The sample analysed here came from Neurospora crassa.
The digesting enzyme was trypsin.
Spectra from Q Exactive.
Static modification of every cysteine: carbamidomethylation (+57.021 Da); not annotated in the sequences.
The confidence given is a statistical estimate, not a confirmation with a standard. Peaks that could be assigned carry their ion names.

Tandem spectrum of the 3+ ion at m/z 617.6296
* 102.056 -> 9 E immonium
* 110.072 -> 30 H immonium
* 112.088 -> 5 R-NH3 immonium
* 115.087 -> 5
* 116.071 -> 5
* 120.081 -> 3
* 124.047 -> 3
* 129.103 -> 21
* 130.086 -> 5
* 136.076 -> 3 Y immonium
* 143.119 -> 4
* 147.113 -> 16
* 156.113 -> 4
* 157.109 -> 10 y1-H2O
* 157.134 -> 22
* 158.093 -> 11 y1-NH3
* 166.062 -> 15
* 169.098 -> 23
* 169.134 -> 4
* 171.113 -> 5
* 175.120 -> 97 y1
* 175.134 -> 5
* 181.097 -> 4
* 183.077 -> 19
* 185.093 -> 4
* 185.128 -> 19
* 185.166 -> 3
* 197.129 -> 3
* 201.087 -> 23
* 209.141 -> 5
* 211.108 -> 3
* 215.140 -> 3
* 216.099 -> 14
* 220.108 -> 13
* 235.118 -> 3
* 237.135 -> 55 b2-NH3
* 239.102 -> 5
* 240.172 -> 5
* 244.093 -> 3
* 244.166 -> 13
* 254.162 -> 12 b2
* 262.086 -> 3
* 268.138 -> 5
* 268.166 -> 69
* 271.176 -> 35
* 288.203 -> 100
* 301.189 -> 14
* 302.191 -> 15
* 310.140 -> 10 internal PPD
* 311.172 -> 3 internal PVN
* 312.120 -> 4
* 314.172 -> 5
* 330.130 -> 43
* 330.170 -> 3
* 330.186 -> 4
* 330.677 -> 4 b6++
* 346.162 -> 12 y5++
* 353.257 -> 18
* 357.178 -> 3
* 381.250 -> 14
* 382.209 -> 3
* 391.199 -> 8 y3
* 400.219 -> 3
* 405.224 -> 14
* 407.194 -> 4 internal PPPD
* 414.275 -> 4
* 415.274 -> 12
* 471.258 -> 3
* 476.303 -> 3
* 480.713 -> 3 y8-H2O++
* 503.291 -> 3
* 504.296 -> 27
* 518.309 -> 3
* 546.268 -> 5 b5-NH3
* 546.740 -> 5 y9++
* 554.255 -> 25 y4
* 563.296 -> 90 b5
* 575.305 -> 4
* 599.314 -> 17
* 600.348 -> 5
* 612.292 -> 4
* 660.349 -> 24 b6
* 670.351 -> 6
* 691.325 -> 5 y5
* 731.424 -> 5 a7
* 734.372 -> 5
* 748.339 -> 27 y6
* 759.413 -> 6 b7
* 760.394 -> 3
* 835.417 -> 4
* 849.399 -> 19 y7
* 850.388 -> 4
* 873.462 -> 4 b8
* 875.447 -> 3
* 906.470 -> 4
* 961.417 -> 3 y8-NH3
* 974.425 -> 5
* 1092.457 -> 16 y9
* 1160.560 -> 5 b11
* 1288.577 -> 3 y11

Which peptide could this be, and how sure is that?
* RPPPDPVNETGHYTDR [99%]

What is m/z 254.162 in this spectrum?
The peak at m/z 254.162 belongs to b2, i.e. the first 2 residues (RP), charge 1+.

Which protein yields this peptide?
Isoleucine--tRNA ligase, cytoplasmic (NCU03575, Q1K4T0), residues 342 to 357.

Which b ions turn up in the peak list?
b2, b5, b6, b7, b8 and b11.